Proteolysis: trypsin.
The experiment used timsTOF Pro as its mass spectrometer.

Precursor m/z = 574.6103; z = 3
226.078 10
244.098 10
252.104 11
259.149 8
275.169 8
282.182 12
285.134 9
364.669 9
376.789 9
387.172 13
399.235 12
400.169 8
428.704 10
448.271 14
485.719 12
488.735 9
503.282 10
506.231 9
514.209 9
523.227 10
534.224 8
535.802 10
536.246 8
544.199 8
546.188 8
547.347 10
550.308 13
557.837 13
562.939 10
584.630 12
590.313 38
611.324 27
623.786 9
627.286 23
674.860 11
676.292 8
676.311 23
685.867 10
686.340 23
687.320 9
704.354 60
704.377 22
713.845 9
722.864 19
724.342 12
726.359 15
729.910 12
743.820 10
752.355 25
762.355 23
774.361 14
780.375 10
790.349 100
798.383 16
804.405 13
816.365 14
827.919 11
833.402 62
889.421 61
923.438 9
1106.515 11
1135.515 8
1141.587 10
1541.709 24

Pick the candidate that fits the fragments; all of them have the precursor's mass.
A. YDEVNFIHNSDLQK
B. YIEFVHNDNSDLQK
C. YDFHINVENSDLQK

Choose C, YDFHINVENSDLQK. In terms of matched b and y ions, the counts are 5 for A, 5 for B and 9 for C.

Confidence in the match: 99%
What each peak is:
mz,ion
275.169,y2+
503.282,y4+
590.313,y5+
704.354,y6+
833.402,y7+
676.311,b5+
790.349,b6+
889.421,b7+
724.342,b12++
686.340,y6-H2O+
687.320,y6-NH3+
816.365,y7-NH3+
1141.587,y10-H2O+
713.845,y12-NH3++
1541.709,y13-NH3+
387.172,b6-NH3++
762.355,a6+
285.134,internal FH